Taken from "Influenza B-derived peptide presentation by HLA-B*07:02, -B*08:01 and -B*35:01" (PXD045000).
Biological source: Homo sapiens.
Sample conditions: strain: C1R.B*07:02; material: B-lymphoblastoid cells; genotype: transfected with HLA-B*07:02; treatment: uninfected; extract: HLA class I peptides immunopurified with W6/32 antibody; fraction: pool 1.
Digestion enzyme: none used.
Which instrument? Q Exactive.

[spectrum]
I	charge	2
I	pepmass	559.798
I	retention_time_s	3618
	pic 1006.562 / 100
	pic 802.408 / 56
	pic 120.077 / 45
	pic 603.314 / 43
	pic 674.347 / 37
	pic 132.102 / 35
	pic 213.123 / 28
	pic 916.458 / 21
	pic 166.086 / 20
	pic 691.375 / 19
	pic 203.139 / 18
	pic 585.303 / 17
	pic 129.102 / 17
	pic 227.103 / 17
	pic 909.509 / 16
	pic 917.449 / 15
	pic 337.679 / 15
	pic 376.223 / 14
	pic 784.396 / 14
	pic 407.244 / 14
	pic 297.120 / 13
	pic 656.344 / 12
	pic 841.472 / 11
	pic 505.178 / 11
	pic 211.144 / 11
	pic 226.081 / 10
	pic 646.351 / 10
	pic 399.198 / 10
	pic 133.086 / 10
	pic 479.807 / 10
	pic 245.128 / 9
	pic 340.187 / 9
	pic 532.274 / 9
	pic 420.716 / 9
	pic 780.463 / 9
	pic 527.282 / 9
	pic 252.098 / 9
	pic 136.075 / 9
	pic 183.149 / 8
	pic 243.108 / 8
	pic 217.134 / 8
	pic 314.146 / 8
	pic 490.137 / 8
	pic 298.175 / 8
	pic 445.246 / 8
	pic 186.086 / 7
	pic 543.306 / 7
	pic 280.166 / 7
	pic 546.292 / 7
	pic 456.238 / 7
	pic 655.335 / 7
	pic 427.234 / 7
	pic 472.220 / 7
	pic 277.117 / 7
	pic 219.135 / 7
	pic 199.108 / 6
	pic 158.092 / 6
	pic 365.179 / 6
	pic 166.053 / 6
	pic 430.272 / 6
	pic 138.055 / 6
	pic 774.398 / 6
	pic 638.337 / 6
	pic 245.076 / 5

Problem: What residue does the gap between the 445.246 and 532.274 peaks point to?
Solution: gap=87.028; residue=serine (S); residue mass=87.032

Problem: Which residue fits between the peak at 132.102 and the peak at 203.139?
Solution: The distance between the peaks is 71.037, which fits the residue mass of alanine (A), 71.037.

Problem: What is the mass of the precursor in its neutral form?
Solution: 1117.581 Da. Working: subtract the proton mass 1.00728 from the m/z, then multiply by 2.

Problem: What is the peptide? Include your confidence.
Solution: FPSISAAQNAL
Probability correct: 0.99

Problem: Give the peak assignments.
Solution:
802.41: b8
603.31: b6
674.35: b7
132.10: y1
916.46: b9
203.14: y2
585.30: b6-H2O
784.40: b8-H2O
656.34: b7-H2O
646.35: a7
245.13: b2
532.27: b5
527.28: PSISAA internal
217.13: a2
314.15: b3-H2O
298.18: PSI internal
445.25: b4
280.17: PSI-H2O internal
427.23: b4-H2O

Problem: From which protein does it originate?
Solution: R3H domain-containing protein 1 (R3HDM1, Q15032), residues 1059 to 1069.

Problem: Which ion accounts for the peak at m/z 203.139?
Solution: At m/z 203.139 the ion is y2, which denotes the last 2 residues (AL), charge 1+.

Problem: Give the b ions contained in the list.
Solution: b2, b4, b5, b6, b7, b8 and b9.

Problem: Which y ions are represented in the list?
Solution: y1 and y2.